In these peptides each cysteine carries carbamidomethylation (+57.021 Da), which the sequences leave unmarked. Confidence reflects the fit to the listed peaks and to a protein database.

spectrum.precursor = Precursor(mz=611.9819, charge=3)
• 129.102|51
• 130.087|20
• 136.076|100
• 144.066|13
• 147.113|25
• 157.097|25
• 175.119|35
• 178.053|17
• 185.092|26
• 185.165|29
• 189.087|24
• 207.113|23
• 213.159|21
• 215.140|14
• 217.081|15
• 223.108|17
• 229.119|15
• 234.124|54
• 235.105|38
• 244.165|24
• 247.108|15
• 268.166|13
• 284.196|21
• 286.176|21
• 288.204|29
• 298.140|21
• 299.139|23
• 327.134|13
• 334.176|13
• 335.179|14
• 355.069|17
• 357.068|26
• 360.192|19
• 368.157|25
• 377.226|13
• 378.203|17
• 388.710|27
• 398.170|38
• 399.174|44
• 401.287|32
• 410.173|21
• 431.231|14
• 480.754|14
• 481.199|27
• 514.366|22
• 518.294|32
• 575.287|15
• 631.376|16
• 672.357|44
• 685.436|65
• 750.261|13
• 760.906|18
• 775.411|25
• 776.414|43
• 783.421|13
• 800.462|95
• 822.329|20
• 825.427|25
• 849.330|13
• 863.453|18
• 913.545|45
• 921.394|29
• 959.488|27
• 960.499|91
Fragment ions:
m/z 175.119: y1 +R
m/z 288.204: y2 +I
m/z 401.287: y3 +I
m/z 514.366: y4 +L
m/z 685.436: y6 +GN
m/z 800.462: y7 +D
m/z 913.545: y8 +L
m/z 760.906: y13^2
m/z 825.427: y14^2 +E
m/z 185.092: b2 +SP
m/z 822.329: b7
m/z 921.394: b8 +V
m/z 157.097: a2
Possible sequences:
* SPEQQETVLDGNLIIR + a sodium ion in place of a proton (+21.982 Da) (site open) | 90%
From protein: Inter-alpha-trypsin inhibitor heavy chain H4 (ITIH4, Q14624)
Protein positions: 225-240
Species: Homo sapiens
Neutral mass: 1832.924 Da

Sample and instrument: Derived from Homo sapiens. The sample: material: depleted plasma; time: baseline; treatment: none (pre-treatment); clinical group: axial spondyloarthritis, responder. Digest: trypsin. Run on Q Exactive HF.